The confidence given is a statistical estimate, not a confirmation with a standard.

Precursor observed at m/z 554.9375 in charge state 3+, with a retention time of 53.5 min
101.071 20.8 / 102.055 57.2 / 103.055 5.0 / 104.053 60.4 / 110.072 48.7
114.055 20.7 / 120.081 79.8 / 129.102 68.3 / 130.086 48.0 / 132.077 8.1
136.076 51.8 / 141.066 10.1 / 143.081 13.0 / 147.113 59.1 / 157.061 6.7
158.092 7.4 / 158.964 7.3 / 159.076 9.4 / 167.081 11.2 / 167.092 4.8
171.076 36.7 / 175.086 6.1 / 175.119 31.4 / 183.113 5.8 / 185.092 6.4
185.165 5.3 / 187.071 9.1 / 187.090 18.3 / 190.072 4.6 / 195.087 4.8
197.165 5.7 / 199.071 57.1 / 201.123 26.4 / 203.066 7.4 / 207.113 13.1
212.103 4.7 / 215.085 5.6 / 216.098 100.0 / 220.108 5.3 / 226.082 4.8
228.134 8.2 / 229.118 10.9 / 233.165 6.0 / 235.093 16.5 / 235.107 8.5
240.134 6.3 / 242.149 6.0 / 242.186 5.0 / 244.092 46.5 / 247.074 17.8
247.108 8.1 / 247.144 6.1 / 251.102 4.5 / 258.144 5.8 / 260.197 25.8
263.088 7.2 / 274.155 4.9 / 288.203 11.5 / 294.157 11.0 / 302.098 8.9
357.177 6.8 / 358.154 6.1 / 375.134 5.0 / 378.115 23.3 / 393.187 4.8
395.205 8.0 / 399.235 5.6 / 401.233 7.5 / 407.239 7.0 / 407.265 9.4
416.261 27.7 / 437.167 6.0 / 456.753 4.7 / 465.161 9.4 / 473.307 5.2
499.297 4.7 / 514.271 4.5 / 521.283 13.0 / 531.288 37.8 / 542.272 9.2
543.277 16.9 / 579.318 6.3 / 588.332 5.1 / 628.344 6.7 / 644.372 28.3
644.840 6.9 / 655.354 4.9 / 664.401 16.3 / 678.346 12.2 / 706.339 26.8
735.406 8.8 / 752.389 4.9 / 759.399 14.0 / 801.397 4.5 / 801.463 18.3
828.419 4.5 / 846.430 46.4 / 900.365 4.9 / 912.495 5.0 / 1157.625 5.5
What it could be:
1. (+57.02)-GEMMDLQHGSLFLK	70%
Assigned peaks: immonium Q (101.071), immonium E (102.055), immonium M (104.053), immonium H (110.072), immonium F (120.081), y1-H2O (129.102), y1-NH3 (130.086), y1 (147.113), a2 (216.098), b2-H2O (226.082), GSL-H2O internal (240.134), y2-H2O (242.186), b2 (244.092), GSL internal (258.144), y2 (260.197), DLQ internal (357.177), b3 (375.134), MMD internal (378.115), HGSL internal (395.205), y7++ (401.233), y3 (407.265), y8-NH3++ (456.753), y10++ (579.318), y11++ (644.840), y6 (664.401), y7 (801.463), y8-NH3 (912.495), y10 (1157.625)

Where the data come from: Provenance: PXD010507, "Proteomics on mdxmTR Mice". Sample: Mus musculus. Experimental condition: strain: mdxmTR; material: skeletal muscle. The proteins underwent trypsin digestion. MS instrument: Q Exactive.